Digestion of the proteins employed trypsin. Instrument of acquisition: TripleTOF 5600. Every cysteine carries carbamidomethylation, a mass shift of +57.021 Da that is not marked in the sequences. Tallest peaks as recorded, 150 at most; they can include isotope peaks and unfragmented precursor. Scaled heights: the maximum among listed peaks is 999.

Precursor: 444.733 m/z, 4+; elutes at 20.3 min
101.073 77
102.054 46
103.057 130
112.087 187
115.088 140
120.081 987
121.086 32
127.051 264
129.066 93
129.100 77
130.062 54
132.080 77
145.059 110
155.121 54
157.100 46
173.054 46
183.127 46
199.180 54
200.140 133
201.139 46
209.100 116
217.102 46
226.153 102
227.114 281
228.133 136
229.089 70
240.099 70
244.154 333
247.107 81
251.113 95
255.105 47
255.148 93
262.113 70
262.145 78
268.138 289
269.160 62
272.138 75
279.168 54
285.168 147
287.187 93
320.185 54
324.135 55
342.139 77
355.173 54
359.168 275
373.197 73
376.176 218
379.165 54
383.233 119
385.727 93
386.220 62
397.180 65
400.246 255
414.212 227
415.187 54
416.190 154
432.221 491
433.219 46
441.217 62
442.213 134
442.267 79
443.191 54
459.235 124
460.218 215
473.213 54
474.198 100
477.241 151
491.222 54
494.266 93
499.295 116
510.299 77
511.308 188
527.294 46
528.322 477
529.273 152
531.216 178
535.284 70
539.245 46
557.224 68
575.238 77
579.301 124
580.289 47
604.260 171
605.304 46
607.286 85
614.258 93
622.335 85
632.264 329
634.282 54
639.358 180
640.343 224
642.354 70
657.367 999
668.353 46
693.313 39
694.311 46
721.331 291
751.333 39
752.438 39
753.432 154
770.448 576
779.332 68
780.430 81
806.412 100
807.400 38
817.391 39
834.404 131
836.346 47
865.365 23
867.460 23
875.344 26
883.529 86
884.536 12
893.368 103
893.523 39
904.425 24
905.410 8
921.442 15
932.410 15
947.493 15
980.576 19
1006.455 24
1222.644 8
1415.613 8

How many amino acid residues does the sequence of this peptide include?
It contains 15 residues.

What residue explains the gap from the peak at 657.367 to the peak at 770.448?
The two peaks differ by 113.081; this matches leucine or isoleucine (L/I), residue mass 113.084.

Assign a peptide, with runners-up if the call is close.
GDSRDTFNLLEQRPK [confident, 99%]

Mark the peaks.
102.054 (Imm-E), 112.087 (Imm-R-NH3), 120.081 (Imm-F), 121.086 (Imm-F iso1), 129.100 (y1-H2O), 145.059 (a2), 173.054 (b2), 226.153 (y2-H2O), 320.185 (y5-H2O++), 359.168 (DSR internal), 383.233 (y3-NH3), 385.727 (y6++), 416.190 (b4), 442.267 (y7++), 499.295 (y8++), 511.308 (y4-NH3), 527.294 (LEQR internal), 528.322 (y4), 531.216 (b5), 535.284 (y13+++), 614.258 (b6-H2O), 632.264 (b6), 639.358 (y5-H2O), 640.343 (y5-NH3), 657.367 (y5), 751.333 (a7), 752.438 (y6-H2O), 753.432 (y6-NH3), 770.448 (y6), 779.332 (b7), 806.412 (b14-H2O++), 875.344 (b8-H2O), 883.529 (y7), 884.536 (y7 iso1), 893.368 (b8), 1006.455 (b9)